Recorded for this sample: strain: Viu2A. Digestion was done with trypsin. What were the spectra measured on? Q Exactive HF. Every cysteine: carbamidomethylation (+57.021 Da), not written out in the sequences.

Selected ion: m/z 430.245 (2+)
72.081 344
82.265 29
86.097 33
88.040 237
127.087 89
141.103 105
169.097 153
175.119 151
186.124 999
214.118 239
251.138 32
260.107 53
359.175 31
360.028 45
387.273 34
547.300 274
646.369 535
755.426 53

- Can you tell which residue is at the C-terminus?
  Arginine, i.e. R.

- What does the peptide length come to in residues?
  The peptide is 7 residues long.

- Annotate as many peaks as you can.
  72.081 = imm. V | 86.097 = imm. L/I | 175.119 = y1 | 186.124 = a2 | 214.118 = b2 | 260.107 = int. VC | 359.175 = int. VVC | 387.273 = y3 | 547.300 = y4 | 646.369 = y5

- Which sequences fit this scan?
  NVVCVIR, 99%

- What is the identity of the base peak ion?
  That's a2 at m/z 186.124, in other words the first 2 residues (NV), charge 1+, minus CO.

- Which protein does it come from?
  Small ribosomal subunit protein uS10 (rpsJ, A0A147EWE7, Microbacterium testaceum), residues 47 to 53 (other genes whose proteins hold it: 1).

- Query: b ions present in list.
  b2.